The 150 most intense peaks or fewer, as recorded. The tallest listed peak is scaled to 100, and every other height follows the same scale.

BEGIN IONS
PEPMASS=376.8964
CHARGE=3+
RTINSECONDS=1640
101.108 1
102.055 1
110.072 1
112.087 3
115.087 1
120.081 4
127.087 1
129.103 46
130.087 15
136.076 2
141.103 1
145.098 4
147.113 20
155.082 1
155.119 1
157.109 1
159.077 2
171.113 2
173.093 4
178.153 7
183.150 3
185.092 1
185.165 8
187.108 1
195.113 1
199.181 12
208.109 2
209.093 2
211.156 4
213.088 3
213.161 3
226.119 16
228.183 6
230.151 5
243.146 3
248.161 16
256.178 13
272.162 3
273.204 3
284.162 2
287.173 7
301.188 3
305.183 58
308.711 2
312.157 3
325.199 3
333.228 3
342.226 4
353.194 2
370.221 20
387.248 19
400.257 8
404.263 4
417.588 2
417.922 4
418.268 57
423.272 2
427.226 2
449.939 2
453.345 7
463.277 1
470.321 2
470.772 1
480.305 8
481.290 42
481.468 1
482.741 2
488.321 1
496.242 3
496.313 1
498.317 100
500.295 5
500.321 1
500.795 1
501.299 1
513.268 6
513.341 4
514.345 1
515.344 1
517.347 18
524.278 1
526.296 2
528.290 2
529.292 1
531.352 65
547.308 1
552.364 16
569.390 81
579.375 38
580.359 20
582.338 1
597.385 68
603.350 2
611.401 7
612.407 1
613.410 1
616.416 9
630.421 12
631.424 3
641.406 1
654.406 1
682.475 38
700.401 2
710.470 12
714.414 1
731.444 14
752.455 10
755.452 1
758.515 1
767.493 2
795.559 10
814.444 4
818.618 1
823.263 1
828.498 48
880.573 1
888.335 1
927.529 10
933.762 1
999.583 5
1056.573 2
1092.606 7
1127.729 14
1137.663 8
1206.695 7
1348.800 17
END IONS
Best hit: KTAPDVLRTK [0.90]
Mods: none; Theoretical neutral mass: 1127.6663 Da; Mass error: +1.0 ppm; Bond coverage: 8 of 9; Species: Homo sapiens; Neutral mass: 1127.667 Da
Matched peaks:
101.11,a1
112.09,immonium R-NH3
129.10,y1-H2O
130.09,y1-NH3
147.11,y1
230.15,b2
248.16,y2
284.16,b3-NH3
301.19,b3
308.71,y5^2+
404.26,y3
496.24,b5-NH3
500.32,y4-NH3
513.27,b5
517.35,y4
616.42,y5
714.41,y6-NH3
731.44,y6
828.50,y7
Likely co-fragmented peptide: RVNKVIIGTK (3+, m/z 376.58): b2 256.18, y3 305.18, b3 370.22, y4 418.27, b4 498.32, y5 531.35, b5 597.39, y6 630.42, b6 710.47, y7 758.52, b8 880.57

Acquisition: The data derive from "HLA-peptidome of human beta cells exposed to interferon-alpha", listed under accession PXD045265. Sample origin: Homo sapiens. Experimental condition: strain: ECN90 beta-cell line; material: pancreatic beta cells; treatment: interferon-alpha; fraction: even HPLC fractions pool. The analysis was done without digesting the sample with a protease. The mass spectrometer was Q Exactive HF.